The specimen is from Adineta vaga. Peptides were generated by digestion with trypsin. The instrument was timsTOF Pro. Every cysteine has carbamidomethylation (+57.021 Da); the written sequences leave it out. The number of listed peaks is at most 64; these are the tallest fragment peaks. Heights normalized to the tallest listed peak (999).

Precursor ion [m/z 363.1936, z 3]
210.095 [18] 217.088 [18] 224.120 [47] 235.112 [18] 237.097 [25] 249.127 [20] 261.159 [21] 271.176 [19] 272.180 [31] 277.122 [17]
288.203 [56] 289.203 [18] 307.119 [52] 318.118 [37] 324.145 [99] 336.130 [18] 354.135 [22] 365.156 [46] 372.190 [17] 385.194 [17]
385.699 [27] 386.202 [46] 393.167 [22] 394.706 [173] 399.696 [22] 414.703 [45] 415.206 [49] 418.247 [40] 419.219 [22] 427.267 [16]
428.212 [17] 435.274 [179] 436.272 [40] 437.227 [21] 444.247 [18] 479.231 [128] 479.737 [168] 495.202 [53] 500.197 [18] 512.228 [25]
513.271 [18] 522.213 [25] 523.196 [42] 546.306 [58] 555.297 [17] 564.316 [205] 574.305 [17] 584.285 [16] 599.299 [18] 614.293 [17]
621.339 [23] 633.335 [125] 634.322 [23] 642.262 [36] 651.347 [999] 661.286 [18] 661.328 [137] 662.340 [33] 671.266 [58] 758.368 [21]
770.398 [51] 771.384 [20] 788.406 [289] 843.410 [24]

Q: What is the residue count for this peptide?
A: Peptide length = 8 residues.

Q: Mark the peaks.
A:
261.159 internal-FI
271.176 y2-17
288.203 y2
324.145 internal-WH
385.699 y6-18^2+
394.706 y6^2+
418.247 y3-17
419.219 b3-18
435.274 y3
437.227 b3
479.231 y7-17^2+
546.306 y4-18
564.316 y4
633.335 y5-18
634.322 y5-17
651.347 y5
770.398 y6-18
771.384 y6-17
788.406 y6

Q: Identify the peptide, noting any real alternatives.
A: LWHSEFIR, 0.99

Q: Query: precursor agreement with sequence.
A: The computed m/z is 363.1943; the error is therefore -1.9 ppm.

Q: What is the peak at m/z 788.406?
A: m/z: 788.406 | Ion: y6 | Description: the last 6 residues (HSEFIR), charge 1+

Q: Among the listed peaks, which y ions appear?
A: y2, y3, y4, y5 and y6.

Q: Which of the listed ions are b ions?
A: b3.